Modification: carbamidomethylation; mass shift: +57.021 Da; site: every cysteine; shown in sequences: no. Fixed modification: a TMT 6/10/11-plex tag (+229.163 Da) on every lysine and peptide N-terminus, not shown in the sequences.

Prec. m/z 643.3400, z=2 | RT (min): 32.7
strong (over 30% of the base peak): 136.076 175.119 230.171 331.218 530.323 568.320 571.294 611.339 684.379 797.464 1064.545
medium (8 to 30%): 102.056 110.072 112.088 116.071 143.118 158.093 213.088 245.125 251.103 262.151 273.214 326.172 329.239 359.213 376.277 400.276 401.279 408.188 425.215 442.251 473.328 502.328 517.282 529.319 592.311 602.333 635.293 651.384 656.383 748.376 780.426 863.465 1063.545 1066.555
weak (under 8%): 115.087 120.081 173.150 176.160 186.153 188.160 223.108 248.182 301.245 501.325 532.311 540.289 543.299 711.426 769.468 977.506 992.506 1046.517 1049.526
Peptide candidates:
* EM(+15.99)ELIYSR (confidence 0.99)
Mods: oxidation on M2 | Elemental formula: C53[13C]4H93N12[15N]O18S | Error: +5.3 ppm | Explained intensity: 56% | Protein's organism: Mus musculus | Measured neutral mass: 1284.665 Da
Matched peaks:
Imm-E	102.056
Imm-R-NH3	112.088
Imm-Y	136.076
y1-NH3	158.093
y1	175.119
whole tag	230.171
y2-NH3	245.125
y2	262.151
a1	331.218
b1	359.213
y3-NH3	408.188
y3	425.215
b2-CH4SO	442.251
b3-CH4SO	571.294
prec-CH4SO++	611.339
b3	635.293
y5	651.384
b4-CH4SO	684.379
b4	748.376
y6	780.426
b5-CH4SO	797.464
y7-CH4SO	863.465

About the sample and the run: Species of origin: Mus musculus. Recorded for this sample: material: skeletal muscle. enzyme=trypsin. Data were collected on Q Exactive HF.